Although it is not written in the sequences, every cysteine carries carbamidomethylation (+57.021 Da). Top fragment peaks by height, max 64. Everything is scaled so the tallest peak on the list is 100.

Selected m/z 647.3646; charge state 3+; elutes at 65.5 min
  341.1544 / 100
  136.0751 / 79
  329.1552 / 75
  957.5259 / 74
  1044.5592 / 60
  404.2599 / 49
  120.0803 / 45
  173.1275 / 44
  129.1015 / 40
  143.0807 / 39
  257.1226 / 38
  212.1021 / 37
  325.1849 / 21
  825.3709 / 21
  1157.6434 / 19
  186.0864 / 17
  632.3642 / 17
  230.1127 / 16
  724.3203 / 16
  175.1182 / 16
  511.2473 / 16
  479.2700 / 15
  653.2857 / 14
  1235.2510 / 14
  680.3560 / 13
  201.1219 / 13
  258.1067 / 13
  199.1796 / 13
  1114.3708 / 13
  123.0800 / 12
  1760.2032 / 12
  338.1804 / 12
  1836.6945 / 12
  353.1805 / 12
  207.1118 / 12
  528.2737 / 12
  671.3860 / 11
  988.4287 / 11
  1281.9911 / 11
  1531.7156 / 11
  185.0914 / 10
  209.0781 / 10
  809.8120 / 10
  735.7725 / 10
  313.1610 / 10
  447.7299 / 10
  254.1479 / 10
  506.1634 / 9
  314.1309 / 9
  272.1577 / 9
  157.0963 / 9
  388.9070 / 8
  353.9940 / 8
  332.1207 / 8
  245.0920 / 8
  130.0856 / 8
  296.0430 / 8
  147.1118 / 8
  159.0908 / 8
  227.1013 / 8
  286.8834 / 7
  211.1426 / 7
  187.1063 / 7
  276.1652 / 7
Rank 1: AASLANAAILSPEVIDTRK - 0.99
Error: -1.0 ppm; Matched intensity: 40%; Protein match: Cytochrome c oxidase assembly protein COX11, mitochondrial (COX11, P19516); Position in protein: 278-296; Measured neutral mass: 1939.072 Da; Order not shown by the fragments: L4-N6, A8-I9, P12-V14, I15-D16, T17-R18
Fragment assignments: y1 147.1118, y3 404.2599, y5 632.3642, y8 957.5259, y8^2 479.2700, y9 1044.5592, y10 1157.6434, y12^2 671.3860, b2 143.0807, b3 230.1127, b6 528.2737, y1-H2O 129.1015, y1-NH3 130.0856, b3-H2O 212.1021, b4-H2O 325.1849, b6-NH3 511.2473, internal-ASL-H2O 254.1479, internal-ANA 257.1226, internal-ASL 272.1577, internal-SPE 314.1309

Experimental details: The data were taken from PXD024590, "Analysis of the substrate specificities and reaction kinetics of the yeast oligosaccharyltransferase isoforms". Organism: Saccharomyces cerevisiae. The study compares the two isoforms of the yeast oligosaccharyltransferase complex, containing either Ost3p or Ost6p, purified from engineered strains that express only one isoform. Mass spectrometry of the purified complexes measured glycosylation site occupancy (after EndoH treatment) and site-specific glycan profiles on the complex glycoproteins Stt3p, Wbp1p and Ost1p. Kinetic assays with synthetic peptides and lipid-linked oligosaccharides were done separately by UPLC. Enzyme: trypsin. Run on Q Exactive, fragmented with HCD.